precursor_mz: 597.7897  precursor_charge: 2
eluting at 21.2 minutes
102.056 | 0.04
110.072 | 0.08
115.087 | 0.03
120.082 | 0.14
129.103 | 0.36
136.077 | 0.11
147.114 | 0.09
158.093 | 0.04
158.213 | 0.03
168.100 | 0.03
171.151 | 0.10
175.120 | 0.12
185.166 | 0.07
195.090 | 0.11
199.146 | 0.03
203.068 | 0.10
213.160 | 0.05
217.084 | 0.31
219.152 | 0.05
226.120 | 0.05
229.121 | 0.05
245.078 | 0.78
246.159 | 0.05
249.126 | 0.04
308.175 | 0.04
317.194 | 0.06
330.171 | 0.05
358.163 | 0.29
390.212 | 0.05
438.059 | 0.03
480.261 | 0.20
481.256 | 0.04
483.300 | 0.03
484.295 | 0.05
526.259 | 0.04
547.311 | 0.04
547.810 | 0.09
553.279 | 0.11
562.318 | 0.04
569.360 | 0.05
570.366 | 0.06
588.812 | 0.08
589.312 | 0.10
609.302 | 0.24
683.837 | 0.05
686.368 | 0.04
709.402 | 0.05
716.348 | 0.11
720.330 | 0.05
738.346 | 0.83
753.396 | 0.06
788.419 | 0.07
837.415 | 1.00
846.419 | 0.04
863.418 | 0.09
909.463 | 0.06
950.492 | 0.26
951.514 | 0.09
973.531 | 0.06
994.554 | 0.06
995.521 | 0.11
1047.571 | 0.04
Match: DEIVEEYAAR
Confidence: 0.99
Modified residues: none
Elemental formula: C51H79N13O20
Matched intensity: 60%
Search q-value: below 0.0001
Source protein: Peptidase M16 (C3Y92_01585, A0A4P6HFW0)
Protein positions: 12-21
Fragment matches:
102.056 | 0.04 Imm-E
110.072 | 0.08 ?
115.087 | 0.03 ?
120.082 | 0.14 ?
129.103 | 0.36 ?
136.077 | 0.11 Imm-Y
147.114 | 0.09 ?
158.093 | 0.04 y1-NH3
158.213 | 0.03 ?
168.100 | 0.03 ?
171.151 | 0.10 ?
175.120 | 0.12 y1
185.166 | 0.07 int IV-CO
195.090 | 0.11 ?
199.146 | 0.03 ?
203.068 | 0.10 ?
213.160 | 0.05 int IV
217.084 | 0.31 a2
219.152 | 0.05 ?
226.120 | 0.05 ?
229.121 | 0.05 int VE
245.078 | 0.78 b2
246.159 | 0.05 y2
249.126 | 0.04 ?
308.175 | 0.04 ?
317.194 | 0.06 y3
330.171 | 0.05 a3
358.163 | 0.29 b3
390.212 | 0.05 ?
438.059 | 0.03 ?
480.261 | 0.20 y4
481.256 | 0.04 ?
483.300 | 0.03 ?
484.295 | 0.05 ?
526.259 | 0.04 ?
547.311 | 0.04 ?
547.810 | 0.09 ?
553.279 | 0.11 ?
562.318 | 0.04 ?
569.360 | 0.05 ?
570.366 | 0.06 ?
588.812 | 0.08 ?
589.312 | 0.10 ?
609.302 | 0.24 y5
683.837 | 0.05 ?
686.368 | 0.04 ?
709.402 | 0.05 ?
716.348 | 0.11 ?
720.330 | 0.05 y6-H2O
738.346 | 0.83 y6
753.396 | 0.06 ?
788.419 | 0.07 ?
837.415 | 1.00 y7
846.419 | 0.04 ?
863.418 | 0.09 ?
909.463 | 0.06 ?
950.492 | 0.26 y8
951.514 | 0.09 ?
973.531 | 0.06 ?
994.554 | 0.06 ?
995.521 | 0.11 ?
1047.571 | 0.04 ?

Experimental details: Digested with trypsin. Peptides were fragmented with HCD and the spectra were recorded on Orbitrap Exploris 480.